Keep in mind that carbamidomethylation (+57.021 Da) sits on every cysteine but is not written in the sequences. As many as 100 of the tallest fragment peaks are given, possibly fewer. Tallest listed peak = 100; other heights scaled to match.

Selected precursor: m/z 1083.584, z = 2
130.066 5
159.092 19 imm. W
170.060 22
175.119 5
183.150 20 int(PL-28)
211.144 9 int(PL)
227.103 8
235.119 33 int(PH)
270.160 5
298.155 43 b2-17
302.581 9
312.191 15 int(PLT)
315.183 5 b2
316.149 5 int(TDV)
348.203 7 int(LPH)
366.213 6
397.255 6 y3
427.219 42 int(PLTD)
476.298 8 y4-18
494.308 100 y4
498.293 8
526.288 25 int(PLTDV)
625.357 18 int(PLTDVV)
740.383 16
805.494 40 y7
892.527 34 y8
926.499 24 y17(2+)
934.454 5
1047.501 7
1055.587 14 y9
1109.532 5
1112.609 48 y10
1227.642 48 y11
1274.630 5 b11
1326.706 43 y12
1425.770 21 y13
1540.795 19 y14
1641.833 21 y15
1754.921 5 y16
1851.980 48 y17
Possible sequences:
#1 WKPLTDVVDGYSPTLPHLK, high, 99%
Calculated mass: 2165.1521 Da; Backbone bonds with an ion: 13 of 18; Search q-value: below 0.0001; Protein match: glutamate synthase (ferredoxin) (KK1_032080, A0A151RUY7); Location: 1007-1025; Taxon: Cajanus cajan; Neutral mass: 2165.153 Da

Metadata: This sample is of Cajanus cajan origin. Conditions of this sample: material: leaf. The digesting enzyme was trypsin. Data acquired on Q Exactive HF.